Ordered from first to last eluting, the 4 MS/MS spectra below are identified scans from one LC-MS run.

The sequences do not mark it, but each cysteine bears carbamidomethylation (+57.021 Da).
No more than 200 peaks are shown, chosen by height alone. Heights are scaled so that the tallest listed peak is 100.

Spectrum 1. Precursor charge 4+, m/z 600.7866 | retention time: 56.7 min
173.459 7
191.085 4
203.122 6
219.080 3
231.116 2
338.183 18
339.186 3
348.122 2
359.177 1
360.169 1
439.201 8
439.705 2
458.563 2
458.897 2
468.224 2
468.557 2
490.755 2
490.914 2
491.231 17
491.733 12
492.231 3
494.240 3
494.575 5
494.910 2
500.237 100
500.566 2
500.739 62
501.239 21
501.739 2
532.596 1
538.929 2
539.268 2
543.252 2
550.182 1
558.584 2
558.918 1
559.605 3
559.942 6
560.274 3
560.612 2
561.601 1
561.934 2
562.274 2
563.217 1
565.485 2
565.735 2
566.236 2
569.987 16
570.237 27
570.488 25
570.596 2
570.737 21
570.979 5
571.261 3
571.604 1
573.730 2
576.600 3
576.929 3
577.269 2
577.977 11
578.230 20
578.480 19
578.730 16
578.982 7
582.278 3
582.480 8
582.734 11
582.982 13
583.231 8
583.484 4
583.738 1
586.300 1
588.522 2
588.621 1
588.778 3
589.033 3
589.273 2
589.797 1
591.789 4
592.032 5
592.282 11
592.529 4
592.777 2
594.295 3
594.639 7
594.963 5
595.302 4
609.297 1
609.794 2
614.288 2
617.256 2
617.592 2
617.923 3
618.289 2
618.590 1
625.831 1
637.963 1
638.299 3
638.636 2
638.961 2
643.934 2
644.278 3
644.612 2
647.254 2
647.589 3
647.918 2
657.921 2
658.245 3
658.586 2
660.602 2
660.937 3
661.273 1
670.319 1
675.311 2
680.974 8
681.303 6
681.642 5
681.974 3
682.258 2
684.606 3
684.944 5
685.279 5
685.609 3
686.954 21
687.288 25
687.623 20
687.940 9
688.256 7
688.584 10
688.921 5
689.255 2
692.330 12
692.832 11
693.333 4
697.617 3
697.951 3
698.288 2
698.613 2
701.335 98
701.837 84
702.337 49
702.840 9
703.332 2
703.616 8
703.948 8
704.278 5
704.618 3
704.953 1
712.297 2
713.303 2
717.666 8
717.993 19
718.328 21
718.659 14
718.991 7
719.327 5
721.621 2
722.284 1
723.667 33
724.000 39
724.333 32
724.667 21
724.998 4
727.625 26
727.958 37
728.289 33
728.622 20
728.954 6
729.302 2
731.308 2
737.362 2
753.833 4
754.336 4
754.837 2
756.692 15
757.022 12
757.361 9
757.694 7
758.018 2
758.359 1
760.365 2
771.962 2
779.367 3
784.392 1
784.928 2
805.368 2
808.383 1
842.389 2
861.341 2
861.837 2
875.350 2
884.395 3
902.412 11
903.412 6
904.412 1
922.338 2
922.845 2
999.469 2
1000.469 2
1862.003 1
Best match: RNEAFVCKPDPSPPSPSEEEK
Match confidence: high, 90%
Elemental formula: C102H158N28O37S
Bonds covered: 8 of 20
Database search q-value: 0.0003
Marked peaks:
805.37 y7
902.41 y8
999.47 y9
500.24 y9^2
592.28 y11^2
842.39 y15^2
561.93 y15^3
618.29 b5
439.20 b7^2
609.30 b10^2
701.34 b12^2
532.60 b14^3
561.60 b15^3
884.40 y8-H2O
491.23 y9-H2O^2
494.24 b8-H2O^2
692.33 b12-H2O^2
439.71 b7^2 13C
491.73 y9-H2O^2 13C
492.23 y9-H2O^2 13C2
500.74 y9^2 13C
501.24 y9^2 13C2
501.74 y9^2 13C3
562.27 y15^3 13C
609.79 b10^2 13C
692.83 b12-H2O^2 13C
693.33 b12-H2O^2 13C2
701.84 b12^2 13C
702.34 b12^2 13C2
702.84 b12^2 13C3
903.41 y8 13C
904.41 y8 13C2
1000.47 y9 13C

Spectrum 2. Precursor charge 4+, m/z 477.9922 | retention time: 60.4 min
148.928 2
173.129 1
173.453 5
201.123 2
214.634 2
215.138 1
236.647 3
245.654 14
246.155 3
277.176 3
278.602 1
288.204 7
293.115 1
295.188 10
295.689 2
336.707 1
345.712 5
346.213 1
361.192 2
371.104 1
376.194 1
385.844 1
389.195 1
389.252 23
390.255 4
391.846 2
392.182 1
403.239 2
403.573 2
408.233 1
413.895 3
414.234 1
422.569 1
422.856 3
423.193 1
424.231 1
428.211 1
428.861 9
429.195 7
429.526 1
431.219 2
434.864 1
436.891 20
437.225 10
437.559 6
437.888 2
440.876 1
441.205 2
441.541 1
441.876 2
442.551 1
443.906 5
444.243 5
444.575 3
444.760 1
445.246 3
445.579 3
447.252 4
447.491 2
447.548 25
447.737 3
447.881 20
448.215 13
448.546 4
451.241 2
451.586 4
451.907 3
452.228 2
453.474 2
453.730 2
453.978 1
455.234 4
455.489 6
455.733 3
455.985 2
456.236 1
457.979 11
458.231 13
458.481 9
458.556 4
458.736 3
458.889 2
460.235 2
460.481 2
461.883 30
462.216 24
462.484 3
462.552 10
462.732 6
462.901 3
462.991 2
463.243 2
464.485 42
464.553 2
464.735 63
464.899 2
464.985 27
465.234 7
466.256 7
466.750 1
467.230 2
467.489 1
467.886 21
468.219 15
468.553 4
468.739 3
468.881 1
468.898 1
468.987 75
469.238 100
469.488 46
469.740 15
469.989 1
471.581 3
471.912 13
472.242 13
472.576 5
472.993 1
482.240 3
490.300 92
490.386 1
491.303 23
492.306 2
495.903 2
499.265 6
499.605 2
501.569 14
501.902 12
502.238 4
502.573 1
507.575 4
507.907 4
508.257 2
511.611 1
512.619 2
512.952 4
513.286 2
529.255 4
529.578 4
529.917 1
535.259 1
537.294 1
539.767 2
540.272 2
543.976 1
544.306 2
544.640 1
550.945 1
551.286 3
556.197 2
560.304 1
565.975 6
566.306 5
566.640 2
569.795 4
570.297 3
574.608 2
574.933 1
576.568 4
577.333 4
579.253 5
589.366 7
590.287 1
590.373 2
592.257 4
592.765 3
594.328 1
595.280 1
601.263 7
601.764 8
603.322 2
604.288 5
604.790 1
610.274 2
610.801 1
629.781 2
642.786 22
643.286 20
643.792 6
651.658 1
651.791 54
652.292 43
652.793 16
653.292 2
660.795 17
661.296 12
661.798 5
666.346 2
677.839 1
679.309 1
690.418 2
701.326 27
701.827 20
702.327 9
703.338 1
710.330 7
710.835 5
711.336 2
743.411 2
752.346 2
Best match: EEDGRYRDPTTVTTLR
Match confidence: high, 90%
Elemental formula: C79H129N25O30
Bonds covered: 7 of 15
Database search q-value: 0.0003
Marked peaks:
288.20 y2
389.25 y3
490.30 y4
245.65 y4^2
589.37 y5
295.19 y5^2
690.42 y6
345.71 y6^2
444.76 y8^2
512.62 y13^3
610.27 b10^2
660.80 b11^2
710.33 b12^2
507.58 b13^3
236.65 y4-H2O^2
336.71 y6-H2O^2
601.26 b10-H2O^2
601.76 b10-NH3^2
651.79 b11-H2O^2
701.33 b12-H2O^2
752.35 b13-NH3^2
246.16 y4^2 13C
295.69 y5^2 13C
346.21 y6^2 13C
390.26 y3 13C
491.30 y4 13C
492.31 y4 13C2
507.91 b13^3 13C
512.95 y13^3 13C
513.29 y13^3 13C2
590.37 y5 13C
652.29 b11-H2O^2 13C
652.79 b11-H2O^2 13C2
653.29 b11-H2O^2 13C3
661.30 b11^2 13C
661.80 b11^2 13C2
701.83 b12-H2O^2 13C
702.33 b12-H2O^2 13C2
710.84 b12^2 13C
711.34 b12^2 13C2

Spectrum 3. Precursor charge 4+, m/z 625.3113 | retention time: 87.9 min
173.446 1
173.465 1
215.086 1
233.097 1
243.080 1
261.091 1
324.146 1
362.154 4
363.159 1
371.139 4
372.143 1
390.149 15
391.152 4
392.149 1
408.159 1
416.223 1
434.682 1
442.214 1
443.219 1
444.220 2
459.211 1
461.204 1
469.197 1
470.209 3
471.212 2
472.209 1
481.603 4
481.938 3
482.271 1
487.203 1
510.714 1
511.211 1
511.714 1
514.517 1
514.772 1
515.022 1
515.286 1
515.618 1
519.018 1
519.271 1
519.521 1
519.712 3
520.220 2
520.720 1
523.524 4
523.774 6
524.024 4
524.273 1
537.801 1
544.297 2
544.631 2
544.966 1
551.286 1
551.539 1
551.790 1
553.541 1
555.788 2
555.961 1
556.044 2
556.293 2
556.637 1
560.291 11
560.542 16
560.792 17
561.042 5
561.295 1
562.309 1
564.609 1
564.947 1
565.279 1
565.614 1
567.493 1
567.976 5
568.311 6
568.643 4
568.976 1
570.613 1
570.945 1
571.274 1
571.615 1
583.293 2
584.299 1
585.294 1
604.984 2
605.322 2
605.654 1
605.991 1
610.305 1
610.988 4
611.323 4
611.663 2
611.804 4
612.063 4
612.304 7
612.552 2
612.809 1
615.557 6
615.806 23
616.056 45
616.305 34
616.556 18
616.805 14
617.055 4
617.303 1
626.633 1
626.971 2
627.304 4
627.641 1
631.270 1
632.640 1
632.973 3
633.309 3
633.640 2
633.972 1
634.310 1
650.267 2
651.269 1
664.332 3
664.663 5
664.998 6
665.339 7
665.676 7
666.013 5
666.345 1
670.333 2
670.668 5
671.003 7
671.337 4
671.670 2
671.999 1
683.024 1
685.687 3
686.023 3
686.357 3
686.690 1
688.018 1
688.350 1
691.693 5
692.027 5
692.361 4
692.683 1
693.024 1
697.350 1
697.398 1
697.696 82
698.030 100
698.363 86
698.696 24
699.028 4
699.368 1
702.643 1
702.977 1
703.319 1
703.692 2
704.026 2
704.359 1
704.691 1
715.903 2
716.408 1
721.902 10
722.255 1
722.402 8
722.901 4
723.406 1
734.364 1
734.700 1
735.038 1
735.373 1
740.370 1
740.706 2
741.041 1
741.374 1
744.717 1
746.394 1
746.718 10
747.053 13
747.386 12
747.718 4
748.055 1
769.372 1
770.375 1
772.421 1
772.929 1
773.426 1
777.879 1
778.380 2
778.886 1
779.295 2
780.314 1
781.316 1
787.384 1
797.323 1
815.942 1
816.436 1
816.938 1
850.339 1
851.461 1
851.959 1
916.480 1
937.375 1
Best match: EMFPYEASTPTGISASCRRPIK
Match confidence: high, 90%
Elemental formula: C108H172N30O34S2
Bonds covered: 8 of 21
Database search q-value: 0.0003
Marked peaks:
537.80 y9^2
721.90 y13^2
481.60 y13^3
772.42 y14^2
515.29 y14^3
815.94 y15^2
544.30 y15^3
851.46 y16^2
567.98 y16^3
610.99 y17^3
697.70 y19^3
523.52 y19^4
746.72 y20^3
560.29 y20^4
261.09 b2
408.16 b3
797.32 b6
243.08 b2-H2O
390.15 b3-H2O
487.20 b4-H2O
650.27 b5-H2O
850.34 b7-H2O
937.38 b8-H2O
233.10 a2
461.20 PYEA internal
391.15 b3-H2O 13C
481.94 y13^3 13C
482.27 y13^3 13C2
515.62 y14^3 13C
523.77 y19^4 13C
524.02 y19^4 13C2
524.27 y19^4 13C3
544.63 y15^3 13C
544.97 y15^3 13C2
560.54 y20^4 13C
560.79 y20^4 13C2
561.04 y20^4 13C3
568.31 y16^3 13C
568.64 y16^3 13C2
568.98 y16^3 13C3
611.32 y17^3 13C
611.66 y17^3 13C2
651.27 b5-H2O 13C
698.03 y19^3 13C
698.36 y19^3 13C2
698.70 y19^3 13C3
722.40 y13^2 13C
722.90 y13^2 13C2
723.41 y13^2 13C3
747.05 y20^3 13C
747.39 y20^3 13C2
747.72 y20^3 13C3
772.93 y14^2 13C
773.43 y14^2 13C2
851.96 y16^2 13C

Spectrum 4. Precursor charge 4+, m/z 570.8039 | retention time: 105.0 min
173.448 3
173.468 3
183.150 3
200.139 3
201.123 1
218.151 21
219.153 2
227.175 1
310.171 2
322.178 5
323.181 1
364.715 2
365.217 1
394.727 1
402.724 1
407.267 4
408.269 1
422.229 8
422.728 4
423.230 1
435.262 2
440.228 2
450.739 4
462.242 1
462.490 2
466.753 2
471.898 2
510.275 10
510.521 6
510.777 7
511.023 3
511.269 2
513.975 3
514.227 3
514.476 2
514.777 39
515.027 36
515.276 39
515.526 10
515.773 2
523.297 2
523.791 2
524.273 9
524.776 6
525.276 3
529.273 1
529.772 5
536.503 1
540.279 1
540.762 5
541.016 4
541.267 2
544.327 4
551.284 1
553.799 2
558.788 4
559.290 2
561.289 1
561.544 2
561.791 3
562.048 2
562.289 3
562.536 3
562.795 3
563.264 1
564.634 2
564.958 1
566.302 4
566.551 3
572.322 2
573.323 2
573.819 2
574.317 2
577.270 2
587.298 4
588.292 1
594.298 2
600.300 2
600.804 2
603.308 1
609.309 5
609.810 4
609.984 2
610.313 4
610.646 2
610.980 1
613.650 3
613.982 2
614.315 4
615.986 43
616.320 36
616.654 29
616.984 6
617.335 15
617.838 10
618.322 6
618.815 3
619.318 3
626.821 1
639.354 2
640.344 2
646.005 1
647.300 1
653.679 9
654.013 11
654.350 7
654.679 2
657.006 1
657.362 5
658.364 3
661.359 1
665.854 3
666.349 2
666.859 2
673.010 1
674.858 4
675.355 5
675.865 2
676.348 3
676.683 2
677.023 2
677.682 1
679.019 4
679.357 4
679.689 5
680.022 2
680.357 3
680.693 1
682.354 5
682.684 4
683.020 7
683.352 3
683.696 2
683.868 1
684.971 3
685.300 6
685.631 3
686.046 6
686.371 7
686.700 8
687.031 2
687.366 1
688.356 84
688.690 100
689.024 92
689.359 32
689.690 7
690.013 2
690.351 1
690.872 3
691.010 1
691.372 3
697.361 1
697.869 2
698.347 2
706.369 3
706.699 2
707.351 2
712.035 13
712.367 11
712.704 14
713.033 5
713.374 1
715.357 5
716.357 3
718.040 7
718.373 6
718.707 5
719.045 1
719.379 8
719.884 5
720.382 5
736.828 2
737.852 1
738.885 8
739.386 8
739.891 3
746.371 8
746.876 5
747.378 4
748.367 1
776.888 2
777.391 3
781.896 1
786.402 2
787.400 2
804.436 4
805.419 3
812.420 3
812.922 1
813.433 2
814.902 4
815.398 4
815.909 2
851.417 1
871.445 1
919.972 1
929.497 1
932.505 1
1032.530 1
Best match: (-17.03)-QLPIHRDGFSTLQFPRGEAK
Match confidence: very high, 99%
Elemental formula: C103H158N30O29
Bonds covered: 13 of 19
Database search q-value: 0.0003
Marked peaks:
218.15 y2
804.44 y7
402.72 y7^2
932.51 y8
466.75 y8^2
523.30 y9^2
573.82 y10^2
617.34 y11^2
690.87 y12^2
719.38 y13^2
776.89 y14^2
615.99 y16^3
653.68 y17^3
322.18 b3
435.26 b4
364.72 b6^2
422.23 b7^2
450.74 b8^2
524.27 b9^2
674.86 b12^2
738.89 b13^2
812.42 b14^2
688.36 b18^3
712.04 b19^3
200.14 y2-H2O
201.12 y2-NH3
639.35 y6-H2O
640.34 y6-NH3
514.78 y9-NH3^2
682.35 y12-NH3^2
558.79 b10-H2O^2
609.31 b11-H2O^2
665.85 b12-H2O^2
407.27 a4
566.30 parent-H2O^4
566.55 parent-NH3^4
440.23 PRGE internal
219.15 y2 13C
323.18 b3 13C
365.22 b6^2 13C
408.27 a4 13C
422.73 b7^2 13C
423.23 b7^2 13C2
515.28 y9-NH3^2 13C
524.78 b9^2 13C
525.28 b9^2 13C2
559.29 b10-H2O^2 13C
574.32 y10^2 13C
609.81 b11-H2O^2 13C
610.31 b11-H2O^2 13C2
616.32 y16^3 13C
616.65 y16^3 13C2
616.98 y16^3 13C3
617.84 y11^2 13C
654.01 y17^3 13C
654.35 y17^3 13C2
654.68 y17^3 13C3
675.36 b12^2 13C
688.69 b18^3 13C
689.02 b18^3 13C2
689.36 b18^3 13C3
691.37 y12^2 13C
712.37 b19^3 13C
712.70 b19^3 13C2
713.03 b19^3 13C3
719.88 y13^2 13C
720.38 y13^2 13C2
739.39 b13^2 13C
739.89 b13^2 13C2
777.39 y14^2 13C
812.92 b14^2 13C

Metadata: The sample was sourced from Mus musculus. The sample: run type: fraction series; strain: C57BL/6; material: cerebellum; extract: synaptosome fraction; treatment: DSSO cross-linking; fraction: SCX fraction 19. The peptides come from proteins digested with trypsin. Recorded with CID fragmentation (instrument: LTQ Orbitrap Elite).